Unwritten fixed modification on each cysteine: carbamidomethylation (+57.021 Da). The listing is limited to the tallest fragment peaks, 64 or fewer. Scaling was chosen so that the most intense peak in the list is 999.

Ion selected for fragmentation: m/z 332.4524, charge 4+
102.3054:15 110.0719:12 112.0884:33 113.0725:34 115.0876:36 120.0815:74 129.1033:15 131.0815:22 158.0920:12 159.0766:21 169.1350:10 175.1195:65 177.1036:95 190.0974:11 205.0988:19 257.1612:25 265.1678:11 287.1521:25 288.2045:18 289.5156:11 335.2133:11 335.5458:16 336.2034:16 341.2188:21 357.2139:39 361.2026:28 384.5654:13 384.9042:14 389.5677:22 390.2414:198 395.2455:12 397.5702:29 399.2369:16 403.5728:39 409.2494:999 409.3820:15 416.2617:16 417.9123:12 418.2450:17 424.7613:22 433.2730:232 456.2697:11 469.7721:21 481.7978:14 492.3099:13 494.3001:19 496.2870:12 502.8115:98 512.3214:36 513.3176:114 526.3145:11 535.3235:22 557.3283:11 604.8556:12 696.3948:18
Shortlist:
1. TGFRPVRPQIR - 99%
Modified residues: none | Calculated mass: 1325.7680 Da | Mass error: +9.4 ppm | Bond coverage: 9 of 10 | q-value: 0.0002 | Protein: D-amino-acid oxidase (DAO, P14920) | Precursor neutral mass: 1325.780 Da | Residues whose order the peaks leave open: P5-V6
Labelled peaks:
y10(3+): 409.2494
y7(2+): 433.2730
y9(3+): 390.2414
y4: 513.3176
y8-NH3(2+): 502.8115
int. GF-CO: 177.1036
imm(F): 120.0815
y1: 175.1195
imm(R-NH3): 112.0884
int. GFR: 361.2026
y4(2+): 257.1612
y7-NH3(2+): 424.7613
a2: 131.0815
y8(3+): 341.2188
b2: 159.0766
int. GF: 205.0988
y2: 288.2045
y3: 416.2617
y3-NH3: 399.2369
y4-NH3: 496.2870
y1-NH3: 158.0920
y10-NH3(2+): 604.8556
y5(2+): 335.2133
b8(2+): 456.2697

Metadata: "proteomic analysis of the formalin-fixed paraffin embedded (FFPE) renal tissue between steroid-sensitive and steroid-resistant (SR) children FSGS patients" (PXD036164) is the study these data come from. Derived from Homo sapiens. Sample details: material: kidney biopsy, formalin-fixed paraffin-embedded; clinical group: focal segmental glomerulosclerosis (children). Cleaved with trypsin. Instrument and fragmentation method: Q Exactive HF, HCD.